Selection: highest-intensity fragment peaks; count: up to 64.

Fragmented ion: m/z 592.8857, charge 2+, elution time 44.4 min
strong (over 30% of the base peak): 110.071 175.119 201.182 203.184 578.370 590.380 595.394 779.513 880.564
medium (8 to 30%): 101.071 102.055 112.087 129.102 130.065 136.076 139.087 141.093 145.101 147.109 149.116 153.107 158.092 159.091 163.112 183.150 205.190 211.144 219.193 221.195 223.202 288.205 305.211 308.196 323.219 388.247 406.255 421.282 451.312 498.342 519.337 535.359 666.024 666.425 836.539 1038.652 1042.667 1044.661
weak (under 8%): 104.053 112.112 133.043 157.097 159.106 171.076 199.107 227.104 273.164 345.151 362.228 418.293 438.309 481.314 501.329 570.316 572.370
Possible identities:
* [+304.2054]-TLAPPLLR, 0.98
Mods: an iTRAQ 8-plex tag on the N-terminus; Calculated monoisotopic mass: 1183.7595 Da; Bonds covered: 6 of 7; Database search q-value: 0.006; Precursor neutral mass: 1183.757 Da
Fragment ions:
| m/z | ion |
|---|---|
| 175.119 | y1 |
| 578.370 | y5-17 |
| 595.394 | y5 |
| 590.380 | b3 |
| 779.513 | y7 |
| 666.425 | y6 |
| 406.255 | b1 |
| 305.211 | tag ion |
| 519.337 | b2 |
| 498.342 | y4 |
| 308.196 | internal-PPL |
| 421.282 | internal-PPLL |
| 158.092 | y1-17 |
| 288.205 | y2 |
| 112.087 | immonium R-17 |
| 481.314 | y4-17 |
| 572.370 | b3-18 |
| 501.329 | b2-18 |

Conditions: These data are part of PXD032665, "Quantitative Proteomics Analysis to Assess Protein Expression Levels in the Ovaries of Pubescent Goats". This one is from Capra hircus. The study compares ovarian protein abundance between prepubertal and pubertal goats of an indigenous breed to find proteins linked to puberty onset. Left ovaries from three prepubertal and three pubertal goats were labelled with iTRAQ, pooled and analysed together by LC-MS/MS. Experimental condition: strain: Anhui white goat; material: ovary; itraq mix: prepubertal and pubertal ovaries. The proteins underwent trypsin digestion. Source instrument: Q Exactive HF.